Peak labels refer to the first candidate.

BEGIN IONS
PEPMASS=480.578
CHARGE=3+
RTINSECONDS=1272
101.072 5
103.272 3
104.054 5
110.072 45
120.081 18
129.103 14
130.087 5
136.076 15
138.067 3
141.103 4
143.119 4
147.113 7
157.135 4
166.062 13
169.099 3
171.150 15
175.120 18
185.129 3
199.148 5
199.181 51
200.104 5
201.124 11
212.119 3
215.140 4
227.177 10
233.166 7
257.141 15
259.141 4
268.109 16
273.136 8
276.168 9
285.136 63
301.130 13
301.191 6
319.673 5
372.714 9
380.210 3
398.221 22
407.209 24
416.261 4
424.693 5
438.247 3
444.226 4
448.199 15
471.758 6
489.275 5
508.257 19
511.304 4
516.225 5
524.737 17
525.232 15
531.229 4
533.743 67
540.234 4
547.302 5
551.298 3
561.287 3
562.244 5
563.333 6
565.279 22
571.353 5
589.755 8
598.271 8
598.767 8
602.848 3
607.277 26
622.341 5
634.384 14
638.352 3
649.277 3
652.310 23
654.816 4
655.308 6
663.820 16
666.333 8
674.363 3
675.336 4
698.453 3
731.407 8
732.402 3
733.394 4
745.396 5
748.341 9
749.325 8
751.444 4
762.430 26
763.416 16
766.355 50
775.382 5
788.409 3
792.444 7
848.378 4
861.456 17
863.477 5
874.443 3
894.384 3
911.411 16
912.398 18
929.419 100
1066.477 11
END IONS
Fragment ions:
929.419: y8
533.743: y9 2+
285.136: FH internal
199.181: a2
766.355: y7
110.072: imm(H)
607.277: y10 2+
407.209: y3
652.310: y6
565.279: y5
398.221: IFH internal
508.257: y4
175.120: y1
120.081: imm(F)
912.398: y8-NH3
524.737: y9-H2O 2+
911.411: y8-H2O
663.820: y11 2+
257.141: FH-CO internal
525.232: y9-NH3 2+
448.199: FHY internal
136.076: imm(Y)
301.130: HY internal
1066.477: y9
227.177: b2
748.341: y7-H2O
276.168: y2
273.136: HY-CO internal
598.767: y10-NH3 2+
598.271: y10-H2O 2+
749.325: y7-NH3
655.308: y11-NH3 2+
562.244: FHYN internal
104.054: imm(M)
654.816: y11-H2O 2+
511.304: b4
259.141: y2-NH3
788.409: b6
561.287: IFHY internal
674.363: b5
Best hit: IIFHYNSGTMTR, probability 99%
Modified residues: none | Theoretical neutral mass: 1438.7027 Da | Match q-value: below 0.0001 | Source protein: F420-dependent formate dehydrogenase 2 subunit alpha (fdhA2, F1SVN3) | Protein's organism: Methanococcus maripaludis | Neutral mass: 1438.712 Da

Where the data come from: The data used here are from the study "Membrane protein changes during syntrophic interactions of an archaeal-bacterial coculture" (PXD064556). The study's record names Nitratidesulfovibrio vulgaris str. Hildenborough and Methanococcus maripaludis S2. Experimental condition: material: whole cells; medium: CCMA medium, anaerobic, 37 °C; time: stationary phase. Proteins were cut into peptides with trypsin. Acquired on Orbitrap Exploris 480 with HCD.